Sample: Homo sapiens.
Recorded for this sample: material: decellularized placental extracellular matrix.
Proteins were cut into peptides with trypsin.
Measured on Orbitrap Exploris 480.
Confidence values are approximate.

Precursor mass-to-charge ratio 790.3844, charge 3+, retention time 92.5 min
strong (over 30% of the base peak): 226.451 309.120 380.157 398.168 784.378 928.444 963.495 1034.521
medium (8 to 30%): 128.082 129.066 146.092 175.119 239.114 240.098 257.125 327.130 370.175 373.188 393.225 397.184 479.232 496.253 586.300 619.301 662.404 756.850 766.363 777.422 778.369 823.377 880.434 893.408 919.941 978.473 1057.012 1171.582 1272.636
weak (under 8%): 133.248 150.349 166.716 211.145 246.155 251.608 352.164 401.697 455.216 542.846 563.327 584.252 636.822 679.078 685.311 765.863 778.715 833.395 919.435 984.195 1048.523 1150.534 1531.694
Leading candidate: QQSAVPLDEETHAGEDVAVFAR
ID confidence: 99%
Other possibilities: -
Modifications: none; Chemical formula: C101H157N29O37; Calculated monoisotopic mass: 2368.1295 Da; Mass error: +0.8 ppm; Protein match: Alkaline phosphatase, placental type (ALPP, P05187); Species: Homo sapiens
Explained peaks:
928.444,y17^2
963.495,y9
1034.521,y10
784.378,precursor-H2O^3
398.168,b4-NH3
1171.582,y11
823.377,y15^2
327.130,b3-NH3
496.253,b5-H2O
240.098,b2-NH3
662.404,y6
239.114,b2-H2O
1272.636,y12
586.300,y11^2
919.941,y17-NH3^2
257.125,b2
1057.012,y20^2
175.119,y1
397.184,b4-H2O
129.066,AG internal
393.225,y3
766.363,y14^2 iso1
777.422,y7
756.850,y14-H2O^2
563.327,y5
211.145,PL internal
919.435,y17-H2O^2
765.863,y14^2
455.216,PLDE internal
636.822,y12^2
246.155,y2